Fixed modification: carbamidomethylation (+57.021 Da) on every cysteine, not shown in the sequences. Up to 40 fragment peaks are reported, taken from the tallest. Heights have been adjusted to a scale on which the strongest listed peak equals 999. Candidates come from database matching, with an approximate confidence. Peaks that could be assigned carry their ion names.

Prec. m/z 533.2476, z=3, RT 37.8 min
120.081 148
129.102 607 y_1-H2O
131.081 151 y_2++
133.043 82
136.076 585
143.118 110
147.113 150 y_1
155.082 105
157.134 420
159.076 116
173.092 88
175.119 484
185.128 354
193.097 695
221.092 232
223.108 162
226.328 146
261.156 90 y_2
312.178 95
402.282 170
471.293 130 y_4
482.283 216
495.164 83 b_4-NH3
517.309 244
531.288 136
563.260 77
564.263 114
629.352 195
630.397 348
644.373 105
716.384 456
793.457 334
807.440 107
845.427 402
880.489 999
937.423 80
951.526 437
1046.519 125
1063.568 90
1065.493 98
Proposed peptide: QHMDVSGEENPLNK (low, 60%)
Precursor neutral mass: 1596.721 Da
Likely interfering peptide: LASYLDKVR, 2+, precursor 532.81. Ions: 175.119 y_1, 185.128 b_2, 402.282 y_3, 517.309 y_4, 630.397 y_5, 793.457 y_6, 880.489 y_7, 951.526 y_8

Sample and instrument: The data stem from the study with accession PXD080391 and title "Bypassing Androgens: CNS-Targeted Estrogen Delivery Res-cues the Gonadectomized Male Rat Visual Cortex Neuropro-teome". The analysed material came from Rattus norvegicus. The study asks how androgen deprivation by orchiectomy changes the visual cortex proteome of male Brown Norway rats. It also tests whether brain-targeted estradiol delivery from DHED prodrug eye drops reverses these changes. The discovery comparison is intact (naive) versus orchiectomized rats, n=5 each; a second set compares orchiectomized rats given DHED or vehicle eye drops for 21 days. Sample details: strain: Brown Norway; material: visual cortex. The protease used was trypsin. Instrument = Orbitrap Exploris 480.